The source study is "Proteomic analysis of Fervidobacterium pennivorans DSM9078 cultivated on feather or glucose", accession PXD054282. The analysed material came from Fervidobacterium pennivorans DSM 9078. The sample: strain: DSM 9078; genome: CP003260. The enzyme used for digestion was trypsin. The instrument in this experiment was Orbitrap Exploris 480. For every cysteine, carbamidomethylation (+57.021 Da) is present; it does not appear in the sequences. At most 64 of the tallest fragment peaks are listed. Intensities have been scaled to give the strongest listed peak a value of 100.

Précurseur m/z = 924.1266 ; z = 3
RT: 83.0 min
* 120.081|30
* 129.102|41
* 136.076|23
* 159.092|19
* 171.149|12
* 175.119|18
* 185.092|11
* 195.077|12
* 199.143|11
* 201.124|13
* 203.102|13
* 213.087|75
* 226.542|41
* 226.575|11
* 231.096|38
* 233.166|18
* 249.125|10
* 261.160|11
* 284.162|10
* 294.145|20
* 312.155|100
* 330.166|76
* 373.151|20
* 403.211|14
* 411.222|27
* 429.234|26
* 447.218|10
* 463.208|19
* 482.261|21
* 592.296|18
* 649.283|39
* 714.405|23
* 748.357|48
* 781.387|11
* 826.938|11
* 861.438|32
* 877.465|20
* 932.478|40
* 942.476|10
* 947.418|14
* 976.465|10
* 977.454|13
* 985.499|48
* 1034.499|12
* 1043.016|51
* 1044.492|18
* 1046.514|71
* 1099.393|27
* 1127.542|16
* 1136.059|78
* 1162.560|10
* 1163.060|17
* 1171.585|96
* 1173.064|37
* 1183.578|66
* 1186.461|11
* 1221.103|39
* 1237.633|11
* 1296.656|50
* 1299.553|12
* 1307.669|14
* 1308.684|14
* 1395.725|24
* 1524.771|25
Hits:
  ETVVAWDSETKEVLHNAIVWQCR (99%)
Source protein: ATP:glycerol 3-phosphotransferase (Ferpe_0208, H9UA16)
Protein positions: 80-102
Organism: Fervidobacterium pennivorans
Observed mass: 2769.358 Da
Stretches of unproven order: E1-T2, S8-E9, Q21-C22
Fragment assignments:
- 175.119: y1
- 463.208: y3
- 649.283: y4
- 748.357: y5
- 861.438: y6
- 932.478: y7
- 1046.514: y8
- 1183.578: y9
- 592.296: y9++
- 1296.656: y10
- 1395.725: y11
- 1524.771: y12
- 826.938: y13++
- 877.465: y14++
- 985.499: y16++
- 1043.016: y17++
- 1136.059: y18++
- 1171.585: y19++
- 1221.103: y20++
- 231.096: b2
- 330.166: b3
- 429.234: b4
- 1034.499: y17-NH3++
- 1127.542: y18-NH3++
- 1162.560: y19-H2O++
- 1163.060: y19-NH3++
- 213.087: b2-H2O
- 312.155: b3-H2O
- 411.222: b4-H2O
- 482.261: b5-H2O
- 203.102: a2
- 171.149: internal-VV-CO
- 199.143: internal-VV
- 201.124: internal-TV
- 373.151: internal-AWD
- 159.092: imm(W)